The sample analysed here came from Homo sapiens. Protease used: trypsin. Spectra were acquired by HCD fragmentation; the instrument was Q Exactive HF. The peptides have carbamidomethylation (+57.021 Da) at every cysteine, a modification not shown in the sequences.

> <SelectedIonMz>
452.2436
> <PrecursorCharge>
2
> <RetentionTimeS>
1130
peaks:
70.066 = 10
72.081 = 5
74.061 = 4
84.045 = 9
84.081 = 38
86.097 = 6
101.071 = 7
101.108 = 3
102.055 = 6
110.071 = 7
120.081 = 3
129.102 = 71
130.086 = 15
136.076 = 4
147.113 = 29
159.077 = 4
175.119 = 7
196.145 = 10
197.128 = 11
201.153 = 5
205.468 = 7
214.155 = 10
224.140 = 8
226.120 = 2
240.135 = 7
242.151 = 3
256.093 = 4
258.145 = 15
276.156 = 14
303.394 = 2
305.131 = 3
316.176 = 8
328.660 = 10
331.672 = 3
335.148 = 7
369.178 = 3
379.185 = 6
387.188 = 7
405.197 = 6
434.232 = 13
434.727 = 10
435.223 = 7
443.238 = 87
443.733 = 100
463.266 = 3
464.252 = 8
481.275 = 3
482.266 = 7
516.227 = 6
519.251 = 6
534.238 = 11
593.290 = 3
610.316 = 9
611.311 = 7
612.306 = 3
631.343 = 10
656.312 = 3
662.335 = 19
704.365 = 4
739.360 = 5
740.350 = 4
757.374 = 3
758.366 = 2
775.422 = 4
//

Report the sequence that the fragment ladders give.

The precursor at m/z 452.2436, charge 2+, has a neutral mass of 902.473 Da.

Series: y; read from: C-terminus; start: water plus a proton (19.018):
y1 147.113: +128.095 = K
y2 276.156: +129.043 = E
y3 405.197: +129.041 = E
y4 534.238: +129.041 = E
y5 662.335: +128.097 = K
y6 775.422: +113.087 = L/I
Difference between MH+ and the last y ion: 128.06 = Q

Take a proton (1.007) as the start and read the b series from the N-terminus:
b2 242.151: +241.144 = a gap that could be L/I + Q
b? 757.374: +515.223 = an unresolved gap
Gap from the last b ion to MH+ - H2O: 128.10 = K

Assigned peptide QLKEEEK, theoretical mass 902.471 Da. The mass differences alone cannot distinguish L from I.

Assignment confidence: 0.99
What each peak is: 443.733 is prec-NH3^2; 443.238 is prec-H2O^2; 129.102 is y1-H2O; 84.081 is K-NH3 immonium; 147.113 is y1; 662.335 is y5; 258.145 is y2-H2O; 130.086 is y1-NH3; 276.156 is y2; 534.238 is y4; 214.155 is a2; 84.045 is E-H2O immonium; 610.316 is b5-H2O; 224.140 is b2-H2O; 611.311 is b5-NH3; 482.266 is b4-NH3; 101.071 is a1; 387.188 is y3-H2O; 102.055 is E immonium; 516.227 is y4-H2O; 86.097 is L/I immonium; 379.185 is b6^2; 405.197 is y3; 739.360 is b6-H2O; 740.350 is b6-NH3; 775.422 is y6; 757.374 is b6; 331.672 is y5^2; 242.151 is b2; 481.275 is b4-H2O; 101.108 is K immonium